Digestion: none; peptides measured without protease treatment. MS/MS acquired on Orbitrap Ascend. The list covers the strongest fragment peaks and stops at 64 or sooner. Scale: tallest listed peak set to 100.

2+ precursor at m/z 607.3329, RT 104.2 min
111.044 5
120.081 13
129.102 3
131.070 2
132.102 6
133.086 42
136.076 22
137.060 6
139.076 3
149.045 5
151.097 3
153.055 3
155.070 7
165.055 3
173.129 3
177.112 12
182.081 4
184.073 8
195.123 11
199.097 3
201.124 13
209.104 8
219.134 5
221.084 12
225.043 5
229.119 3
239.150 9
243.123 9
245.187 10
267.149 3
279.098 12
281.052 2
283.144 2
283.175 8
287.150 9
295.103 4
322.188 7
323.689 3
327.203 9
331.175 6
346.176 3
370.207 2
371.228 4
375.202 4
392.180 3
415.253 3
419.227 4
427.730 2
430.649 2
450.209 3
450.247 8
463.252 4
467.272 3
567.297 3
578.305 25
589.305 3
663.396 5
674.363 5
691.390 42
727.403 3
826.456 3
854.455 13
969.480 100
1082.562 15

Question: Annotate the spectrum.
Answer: 132.102 [y1] | 245.187 [y2] | 209.104 [b2] | 322.188 [b3] | 450.247 [b4] | 578.305 [b5] | 691.390 [b6] | 854.455 [b7] | 427.730 [b7 2+] | 969.480 [b8] | 1082.562 [b9] | 674.363 [b6-NH3] | 663.396 [a6] | 826.456 [a7] | 201.124 [DL-CO internal] | 229.119 [DL internal] | 279.098 [YD internal] | 370.207 [IQQ internal] | 392.180 [LYD internal] | 136.076 [Imm-Y]

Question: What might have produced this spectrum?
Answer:
- AHIQQLYDLL | 0.99

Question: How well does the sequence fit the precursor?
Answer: Error in ppm: +0.8 (calculated m/z 607.3324).

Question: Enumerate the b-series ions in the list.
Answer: b2, b3, b4, b5, b6, b7, b8 and b9.

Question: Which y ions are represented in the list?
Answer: y1 and y2.

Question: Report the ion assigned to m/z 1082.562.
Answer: Ion b9 is the peak at m/z 1082.562: the first 9 residues (AHIQQLYDL), charge 1+.